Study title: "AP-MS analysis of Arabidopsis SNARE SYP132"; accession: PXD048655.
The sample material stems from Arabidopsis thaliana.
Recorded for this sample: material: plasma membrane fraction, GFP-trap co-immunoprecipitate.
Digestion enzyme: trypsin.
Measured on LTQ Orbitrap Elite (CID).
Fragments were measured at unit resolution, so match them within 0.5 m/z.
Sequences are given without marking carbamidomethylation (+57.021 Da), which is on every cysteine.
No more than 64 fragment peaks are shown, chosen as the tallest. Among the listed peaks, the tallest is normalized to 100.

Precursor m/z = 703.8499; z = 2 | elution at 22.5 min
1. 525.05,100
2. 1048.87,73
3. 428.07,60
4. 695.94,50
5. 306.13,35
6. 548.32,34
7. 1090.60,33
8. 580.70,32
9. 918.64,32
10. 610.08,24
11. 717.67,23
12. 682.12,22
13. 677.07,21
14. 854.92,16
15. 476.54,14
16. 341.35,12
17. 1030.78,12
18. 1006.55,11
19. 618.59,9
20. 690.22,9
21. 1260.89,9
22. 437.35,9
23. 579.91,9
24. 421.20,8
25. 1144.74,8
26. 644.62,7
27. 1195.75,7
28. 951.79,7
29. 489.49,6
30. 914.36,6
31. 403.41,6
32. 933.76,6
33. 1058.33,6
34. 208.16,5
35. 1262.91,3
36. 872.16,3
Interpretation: TEQPPHVEGDAVK, almost certain
Formula: C60H95N17O22; Calculated monoisotopic mass: 1405.6838 Da; Mass error: +1.1 ppm; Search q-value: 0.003; Order not fixed by the main ion series: T1-Q3, G9-D10, A11-V12
Assignments: b3-18 (341.35); y8^2 (428.07); y9^2 (476.54); y5 (489.49); y10^2 (525.05); y6 (618.59); y12-18^2 (644.62); y7 (717.67); y8 (854.92); b8 (918.64); y9-18 (933.76); y9 (951.79); y10-18 (1030.78); y10 (1048.87); b10 (1090.60); b11-17 (1144.74); b12 (1260.89)